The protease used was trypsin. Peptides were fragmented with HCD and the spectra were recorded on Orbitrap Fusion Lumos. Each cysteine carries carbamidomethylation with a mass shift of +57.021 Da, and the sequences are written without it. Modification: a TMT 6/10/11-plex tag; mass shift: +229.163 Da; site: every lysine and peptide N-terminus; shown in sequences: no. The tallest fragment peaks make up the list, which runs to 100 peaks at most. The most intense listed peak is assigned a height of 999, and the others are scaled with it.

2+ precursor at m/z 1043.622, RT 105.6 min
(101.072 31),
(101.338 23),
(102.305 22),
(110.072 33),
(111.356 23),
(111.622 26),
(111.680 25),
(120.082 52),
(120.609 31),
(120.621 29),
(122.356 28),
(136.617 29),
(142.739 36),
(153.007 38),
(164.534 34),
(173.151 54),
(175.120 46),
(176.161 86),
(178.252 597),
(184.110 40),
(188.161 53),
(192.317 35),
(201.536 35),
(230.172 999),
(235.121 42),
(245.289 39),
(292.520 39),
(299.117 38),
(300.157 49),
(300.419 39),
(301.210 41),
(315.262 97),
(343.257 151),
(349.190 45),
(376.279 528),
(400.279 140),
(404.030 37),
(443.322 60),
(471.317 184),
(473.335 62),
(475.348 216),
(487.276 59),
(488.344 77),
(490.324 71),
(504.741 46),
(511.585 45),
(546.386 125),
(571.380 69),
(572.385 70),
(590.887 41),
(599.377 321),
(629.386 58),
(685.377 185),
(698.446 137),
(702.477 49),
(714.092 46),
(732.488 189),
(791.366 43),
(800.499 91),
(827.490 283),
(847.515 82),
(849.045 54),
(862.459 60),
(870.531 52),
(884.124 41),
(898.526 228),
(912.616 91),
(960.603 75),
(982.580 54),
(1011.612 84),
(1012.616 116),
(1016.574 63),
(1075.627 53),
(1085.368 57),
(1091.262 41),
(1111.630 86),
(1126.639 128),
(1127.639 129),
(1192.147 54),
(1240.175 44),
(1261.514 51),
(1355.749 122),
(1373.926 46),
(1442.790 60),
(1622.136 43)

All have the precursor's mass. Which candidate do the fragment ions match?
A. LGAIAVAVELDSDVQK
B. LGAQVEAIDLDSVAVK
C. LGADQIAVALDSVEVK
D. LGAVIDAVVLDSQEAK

The answer is LGAQVEAIDLDSVAVK, option B. The counts of b and y ions that match are 4 for A, 16 for B, 7 for C and 4 for D.

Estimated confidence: 99%
Interpreted peaks:
m/z 101.07: imm(Q)
m/z 230.17: intact tag
m/z 300.16: int. VEA
m/z 315.26: a1
m/z 343.26: b1
m/z 376.28: y1
m/z 400.28: b2
m/z 443.32: a3
m/z 471.32: b3
m/z 475.35: y2
m/z 546.39: y3
m/z 571.38: a4
m/z 599.38: b4
m/z 698.45: b5
m/z 732.49: y5
m/z 827.49: b6
m/z 847.52: y6
m/z 870.53: a7
m/z 898.53: b7
m/z 960.60: y7
m/z 1011.61: b8
m/z 1075.63: y8
m/z 1126.64: b9
m/z 1127.64: b9 13C